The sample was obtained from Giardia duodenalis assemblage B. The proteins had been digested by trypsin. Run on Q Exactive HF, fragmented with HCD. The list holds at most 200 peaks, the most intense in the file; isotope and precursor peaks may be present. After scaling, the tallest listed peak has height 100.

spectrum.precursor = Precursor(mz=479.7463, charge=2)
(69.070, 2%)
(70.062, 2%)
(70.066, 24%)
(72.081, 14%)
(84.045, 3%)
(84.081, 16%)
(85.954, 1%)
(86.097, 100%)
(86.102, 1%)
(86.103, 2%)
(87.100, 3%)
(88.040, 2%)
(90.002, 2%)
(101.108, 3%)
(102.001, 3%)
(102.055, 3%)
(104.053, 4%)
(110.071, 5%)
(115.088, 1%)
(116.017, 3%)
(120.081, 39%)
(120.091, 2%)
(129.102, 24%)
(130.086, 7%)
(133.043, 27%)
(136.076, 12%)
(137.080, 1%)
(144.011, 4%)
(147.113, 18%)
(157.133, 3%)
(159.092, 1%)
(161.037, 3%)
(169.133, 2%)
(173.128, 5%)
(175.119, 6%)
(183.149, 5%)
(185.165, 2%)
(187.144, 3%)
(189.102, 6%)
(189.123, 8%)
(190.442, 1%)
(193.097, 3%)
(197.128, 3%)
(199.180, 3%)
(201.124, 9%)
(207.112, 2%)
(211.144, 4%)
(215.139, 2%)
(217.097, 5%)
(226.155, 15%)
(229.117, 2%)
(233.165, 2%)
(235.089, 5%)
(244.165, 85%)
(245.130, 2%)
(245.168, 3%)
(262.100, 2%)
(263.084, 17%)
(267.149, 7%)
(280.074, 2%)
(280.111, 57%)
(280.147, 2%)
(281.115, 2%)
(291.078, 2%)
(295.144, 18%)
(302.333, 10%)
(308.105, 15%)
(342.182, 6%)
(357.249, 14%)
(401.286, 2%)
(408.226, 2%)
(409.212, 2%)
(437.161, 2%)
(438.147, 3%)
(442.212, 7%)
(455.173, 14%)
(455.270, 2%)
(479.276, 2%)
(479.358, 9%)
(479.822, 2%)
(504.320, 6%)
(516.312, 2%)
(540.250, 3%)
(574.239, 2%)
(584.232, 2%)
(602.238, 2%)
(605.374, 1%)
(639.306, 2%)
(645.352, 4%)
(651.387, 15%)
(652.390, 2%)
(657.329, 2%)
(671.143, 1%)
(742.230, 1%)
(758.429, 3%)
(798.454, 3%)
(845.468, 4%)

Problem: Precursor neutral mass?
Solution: Applying (m/z − 1.00728) × 2 yields 957.478 Da.

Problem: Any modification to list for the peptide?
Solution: Yes, modified as follows: carbamidomethylation on C1.

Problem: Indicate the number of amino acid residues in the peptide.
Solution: Residue count: 7.

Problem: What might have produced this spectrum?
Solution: C[Carbamidomethyl]FFFLPK
Confidence: confident, 99%

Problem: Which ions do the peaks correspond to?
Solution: 147.113 [y1 +K], 244.165 [y2 +P], 357.249 [y3 +L], 504.320 [y4 +F], 651.387 [y5 +F], 798.454 [y6 +F], 308.105 [b2 +C[Carbamidomethyl]F], 455.173 [b3 +F], 602.238 [b4 +F], 129.102 [y1-H2O], 130.086 [y1-NH3], 226.155 [y2-H2O], 437.161 [b3-H2O], 584.232 [b4-H2O], 133.043 [a1], 280.111 [a2], 183.149 [int(LP-CO)], 211.144 [int(LP)], 267.149 [int(FF-CO)], 295.144 [int(FF)], 408.226 [int(FFL)], 442.212 [int(FFF)], 70.066 [Imm-P], 84.081 [Imm-K-NH3], 86.097 [Imm-L/I], 101.108 [Imm-K], 120.081 [Imm-F], 87.100 [Imm-L/I isotope], 245.168 [y2 isotope], 281.115 [a2 isotope], 652.390 [y5 isotope]

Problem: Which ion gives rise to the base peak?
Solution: The signal at m/z 86.097 corresponds to Imm-L/I, namely the immonium ion of leucine or isoleucine.

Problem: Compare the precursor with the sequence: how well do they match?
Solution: The expected m/z is 479.7464, making the error -0.2 ppm.

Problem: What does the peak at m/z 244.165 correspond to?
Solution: The peak at m/z 244.165 is y2: the last 2 residues (PK), charge 1+.